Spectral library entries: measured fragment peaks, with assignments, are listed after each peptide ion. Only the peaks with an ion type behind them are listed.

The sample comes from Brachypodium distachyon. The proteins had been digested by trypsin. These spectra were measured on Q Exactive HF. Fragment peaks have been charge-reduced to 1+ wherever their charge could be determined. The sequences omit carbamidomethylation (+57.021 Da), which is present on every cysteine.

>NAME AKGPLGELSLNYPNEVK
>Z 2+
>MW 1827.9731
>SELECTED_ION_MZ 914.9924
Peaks
129.102=1.000 (y1-H2O)
586.319=0.922 (y5)
1063.543=0.466 (y9)
147.113=0.328 (y1)
341.146=0.287 (internal PNE)
1362.683=0.286 (y12)
246.181=0.272 (y2)
863.421=0.243 (y7)
749.386=0.222 (y6)
1176.630=0.199 (y10)
200.139=0.181 (b2)
1572.816=0.180 (y14)
1243.668=0.174 (b12)
976.508=0.167 (y8)
130.086=0.148 (y1-NH3)
653.355=0.132 (b7)
1629.839=0.118 (y15)
268.164=0.107 (internal GPL)
1305.655=0.104 (y11)
1583.789=0.085 (b15)
906.492=0.085 (parent-NH3²⁺)
136.075=0.082 (imm(Y))
467.294=0.081 (b5)
396.261=0.074 (internal KGPL)
357.213=0.073 (y3-H2O)
766.444=0.071 (b8)
1475.775=0.061 (y13)
1757.928=0.059 (y16)
489.266=0.057 (y4)
569.292=0.055 (y5-NH3)
375.222=0.054 (y3)
1080.603=0.051 (b11)
966.554=0.046 (b10)
397.206=0.044 (internal PLGE)
END
Posterior probability: 99%